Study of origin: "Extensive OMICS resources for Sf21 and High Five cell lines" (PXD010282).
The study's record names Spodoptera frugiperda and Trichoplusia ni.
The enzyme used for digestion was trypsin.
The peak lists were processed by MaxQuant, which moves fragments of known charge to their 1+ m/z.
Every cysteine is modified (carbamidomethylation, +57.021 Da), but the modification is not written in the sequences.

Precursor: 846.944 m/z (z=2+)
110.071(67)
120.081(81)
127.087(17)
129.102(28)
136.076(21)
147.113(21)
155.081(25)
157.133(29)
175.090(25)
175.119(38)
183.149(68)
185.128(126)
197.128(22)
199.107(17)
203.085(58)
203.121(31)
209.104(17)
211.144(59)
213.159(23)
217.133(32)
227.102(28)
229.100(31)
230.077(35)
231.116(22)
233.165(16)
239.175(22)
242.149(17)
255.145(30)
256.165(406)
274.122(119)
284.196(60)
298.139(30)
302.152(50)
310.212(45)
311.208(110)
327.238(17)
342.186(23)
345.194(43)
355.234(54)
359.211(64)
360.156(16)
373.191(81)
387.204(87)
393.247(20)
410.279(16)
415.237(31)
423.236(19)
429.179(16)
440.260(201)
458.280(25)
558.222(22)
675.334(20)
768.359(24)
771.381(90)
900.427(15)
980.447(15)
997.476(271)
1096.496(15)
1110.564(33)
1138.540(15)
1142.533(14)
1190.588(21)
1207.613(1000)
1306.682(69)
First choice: LAAMVPLPEAMEPAPR
Certainty: 99%
Lower-ranked matches: none close
Calculated monoisotopic mass: 1691.8739 Da | Matched intensity: 77% | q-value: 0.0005 | Neutral mass: 1691.873 Da
Fragment matches: {"175.119": "y1", "440.260": "y4", "771.381": "y7", "900.427": "y8", "997.476": "y9", "1110.564": "y10", "1207.613": "y11", "1306.682": "y12", "185.128": "b2", "256.165": "b3", "387.204": "b4", "255.145": "y2-NH3", "423.236": "y4-NH3", "980.447": "y9-NH3", "1190.588": "y11-NH3", "157.133": "a2", "359.211": "a4", "175.090": "int AM-CO", "183.149": "int PL-CO", "197.128": "int VP", "199.107": "int PE-CO", "203.085": "int AM", "203.121": "int MV-CO", "211.144": "int PL", "227.102": "int PE", "231.116": "int MV", "274.122": "int AAM", "298.139": "int PEA", "302.152": "int AMV", "310.212": "int VPL", "373.191": "int AAMV", "429.179": "int PEAM", "558.222": "int PEAME"}